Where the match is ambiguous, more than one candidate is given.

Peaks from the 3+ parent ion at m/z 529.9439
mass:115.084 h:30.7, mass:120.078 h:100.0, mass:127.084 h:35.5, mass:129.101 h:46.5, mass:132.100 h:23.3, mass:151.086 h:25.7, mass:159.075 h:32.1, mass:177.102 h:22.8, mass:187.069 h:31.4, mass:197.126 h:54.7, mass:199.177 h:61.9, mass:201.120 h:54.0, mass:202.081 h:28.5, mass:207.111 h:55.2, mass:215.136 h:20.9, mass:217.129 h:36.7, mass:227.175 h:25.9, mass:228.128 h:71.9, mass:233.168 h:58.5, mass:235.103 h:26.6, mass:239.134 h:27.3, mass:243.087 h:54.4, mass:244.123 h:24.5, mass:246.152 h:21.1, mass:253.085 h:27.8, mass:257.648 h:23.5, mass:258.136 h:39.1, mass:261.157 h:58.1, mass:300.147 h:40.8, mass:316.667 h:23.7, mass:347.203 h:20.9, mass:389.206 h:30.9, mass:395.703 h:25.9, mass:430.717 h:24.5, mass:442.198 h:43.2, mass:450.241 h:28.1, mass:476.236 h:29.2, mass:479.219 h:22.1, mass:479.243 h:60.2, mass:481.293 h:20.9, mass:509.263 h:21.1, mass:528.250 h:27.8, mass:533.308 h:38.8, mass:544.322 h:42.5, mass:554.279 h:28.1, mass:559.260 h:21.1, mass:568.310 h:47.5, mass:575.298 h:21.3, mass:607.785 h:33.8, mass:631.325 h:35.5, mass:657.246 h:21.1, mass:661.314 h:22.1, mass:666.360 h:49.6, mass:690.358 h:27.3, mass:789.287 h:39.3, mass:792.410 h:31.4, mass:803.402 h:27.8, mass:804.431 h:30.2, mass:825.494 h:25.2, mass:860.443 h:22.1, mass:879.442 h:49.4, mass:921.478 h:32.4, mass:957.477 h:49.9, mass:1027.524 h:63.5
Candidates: {"FIIADAPGHVQYTR": 0.90}
Error: -6.7 ppm; Share of listed intensity explained: 16%
Identified fragments:
120.078: imm(F)
261.157: b2
430.717: y7++
479.243: y8++
528.250: HVQY internal
575.298: b11++
803.402: y6
957.477: y8

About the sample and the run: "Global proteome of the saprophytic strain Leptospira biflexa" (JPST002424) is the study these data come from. Recorded for this sample: organism: Leptospira biflexa; strain: serovar Patoc strain Patoc 1 (Paris); fraction: gel section 5. The proteins were cleaved with trypsin. The mass spectrometer was Q Exactive.